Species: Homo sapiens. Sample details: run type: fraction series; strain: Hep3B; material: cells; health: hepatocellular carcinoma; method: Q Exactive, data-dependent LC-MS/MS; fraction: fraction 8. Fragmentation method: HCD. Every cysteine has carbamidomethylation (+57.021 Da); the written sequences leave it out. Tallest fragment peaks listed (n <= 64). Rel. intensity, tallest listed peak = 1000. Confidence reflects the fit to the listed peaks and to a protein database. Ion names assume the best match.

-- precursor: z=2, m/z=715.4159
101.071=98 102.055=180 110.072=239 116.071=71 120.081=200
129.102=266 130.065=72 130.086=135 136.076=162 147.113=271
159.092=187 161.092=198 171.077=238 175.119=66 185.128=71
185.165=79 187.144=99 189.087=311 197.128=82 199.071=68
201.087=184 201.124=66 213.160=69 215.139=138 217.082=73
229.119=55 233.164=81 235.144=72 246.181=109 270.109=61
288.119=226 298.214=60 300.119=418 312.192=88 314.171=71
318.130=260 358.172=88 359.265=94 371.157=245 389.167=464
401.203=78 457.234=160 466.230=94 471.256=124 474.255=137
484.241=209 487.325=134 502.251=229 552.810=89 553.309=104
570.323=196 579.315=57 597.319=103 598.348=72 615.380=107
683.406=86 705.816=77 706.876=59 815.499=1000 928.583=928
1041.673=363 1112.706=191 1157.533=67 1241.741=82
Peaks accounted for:
  147.113 y(1) +K
  246.181 y(2) +V
  359.265 y(3) +L
  487.325 y(4) +Q
  615.380 y(5) +Q
  815.499 y(7) +VT
  928.583 y(8) +L
  1041.673 y(9) +L
  1112.706 y(10) +A
  1241.741 y(11) +E
  189.087 b(2) +TS
  318.130 b(3) +E
  389.167 b(4) +A
  502.251 b(5) +L
  129.102 y(1)-18
  130.086 y(1)-17
  171.077 b(2)-18
  300.119 b(3)-18
  371.157 b(4)-18
  484.241 b(5)-18
  597.319 b(6)-18
  161.092 a(2)
  474.255 a(5)
  185.128 internal AL
  185.165 internal LV-28
  199.071 internal SE-18
  201.087 internal EA
  201.124 internal VT
  213.160 internal LV
  217.082 internal SE
  270.109 internal SEA-18
  288.119 internal SEA
  298.214 internal ALL
  314.171 internal EAL
  358.172 internal TQQ
  401.203 internal SEAL
  471.256 internal TQQL
  101.071 imm. Q
  102.055 imm. E
Candidates, best first:
1) TSEALLVTQQLVK	firm
Mods: none; Chemical formula: C63H112N16O21; Calculated monoisotopic mass: 1428.8188 Da; Precursor mass error: -1.1 ppm; Share of listed intensity explained: 75%; Organism: Homo sapiens; Order taken from the database: T1-S2, V7-T8